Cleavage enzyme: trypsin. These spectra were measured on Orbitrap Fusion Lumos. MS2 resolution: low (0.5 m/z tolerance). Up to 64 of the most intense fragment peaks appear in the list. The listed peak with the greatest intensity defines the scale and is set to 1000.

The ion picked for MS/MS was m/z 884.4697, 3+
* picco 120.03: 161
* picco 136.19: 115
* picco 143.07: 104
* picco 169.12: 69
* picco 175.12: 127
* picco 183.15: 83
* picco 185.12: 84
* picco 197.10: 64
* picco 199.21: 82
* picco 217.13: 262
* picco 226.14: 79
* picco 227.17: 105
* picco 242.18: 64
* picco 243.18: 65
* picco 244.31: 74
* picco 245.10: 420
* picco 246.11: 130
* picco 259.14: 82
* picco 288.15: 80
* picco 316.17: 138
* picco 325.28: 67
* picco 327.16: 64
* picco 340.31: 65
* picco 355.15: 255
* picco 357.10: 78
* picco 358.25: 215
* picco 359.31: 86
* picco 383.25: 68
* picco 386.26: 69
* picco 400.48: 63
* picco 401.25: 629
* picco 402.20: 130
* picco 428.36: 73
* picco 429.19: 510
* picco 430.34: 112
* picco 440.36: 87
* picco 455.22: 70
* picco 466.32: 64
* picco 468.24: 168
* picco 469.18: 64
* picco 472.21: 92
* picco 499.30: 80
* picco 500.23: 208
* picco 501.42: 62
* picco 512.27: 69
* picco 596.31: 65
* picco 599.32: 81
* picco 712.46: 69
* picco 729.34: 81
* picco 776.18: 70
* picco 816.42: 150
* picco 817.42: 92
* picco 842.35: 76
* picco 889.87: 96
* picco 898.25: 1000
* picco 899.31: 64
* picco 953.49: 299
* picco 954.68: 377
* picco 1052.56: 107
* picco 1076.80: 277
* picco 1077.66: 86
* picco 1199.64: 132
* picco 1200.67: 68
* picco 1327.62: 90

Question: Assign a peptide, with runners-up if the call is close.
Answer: [-17.0265]-QFGLAPFLPEQIQFVHSQELLAR
P(correct): 0.99

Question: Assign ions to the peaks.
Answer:
* 175.12 = y1
* 246.11 = y2
* 729.34 = y6
* 816.42 = y7
* 953.49 = y8
* 1052.56 = y9
* 1199.64 = y10
* 1327.62 = y11
* 898.25 = y15++
* 599.32 = y15+++
* 954.68 = y16++
* 1076.80 = y18++
* 259.14 = b2
* 316.17 = b3
* 429.19 = b4
* 500.23 = b5
* 455.22 = y4-NH3
* 288.15 = a3
* 401.25 = a4
* 472.21 = y4 or a5
* 120.03 = Imm-F
* 430.34 = b4 isotope
* 501.42 = b5 isotope
* 817.42 = y7 isotope
* 1200.67 = y10 isotope

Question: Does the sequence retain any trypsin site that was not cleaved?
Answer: No.